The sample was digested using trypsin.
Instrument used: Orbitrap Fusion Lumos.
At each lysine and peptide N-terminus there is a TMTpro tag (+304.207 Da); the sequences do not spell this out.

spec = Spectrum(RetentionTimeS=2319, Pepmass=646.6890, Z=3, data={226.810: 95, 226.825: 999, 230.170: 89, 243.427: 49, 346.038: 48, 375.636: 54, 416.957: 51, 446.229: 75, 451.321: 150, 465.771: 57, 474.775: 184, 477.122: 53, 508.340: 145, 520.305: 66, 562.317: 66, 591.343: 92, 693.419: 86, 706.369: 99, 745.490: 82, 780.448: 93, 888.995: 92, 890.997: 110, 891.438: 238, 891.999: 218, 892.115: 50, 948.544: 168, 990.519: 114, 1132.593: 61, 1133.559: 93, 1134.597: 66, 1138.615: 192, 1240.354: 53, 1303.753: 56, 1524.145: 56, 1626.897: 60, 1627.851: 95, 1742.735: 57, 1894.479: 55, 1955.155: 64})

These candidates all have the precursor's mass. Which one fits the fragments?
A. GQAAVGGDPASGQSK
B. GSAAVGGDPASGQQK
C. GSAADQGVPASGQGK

C: GSAADQGVPASGQGK. Looking at matched b and y ions, we get 1 for A, 4 for B and 11 for C.

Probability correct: 0.99
Interpreted peaks: {"b7": 891.438, "y7^2+": 474.775, "y7": 948.544, "y1": 451.321, "y2": 508.340, "b8": 990.519, "b5": 706.369, "y5": 780.448, "b4": 591.343, "y4": 693.419, "b3": 520.305, "y7-H2O^2+": 465.771}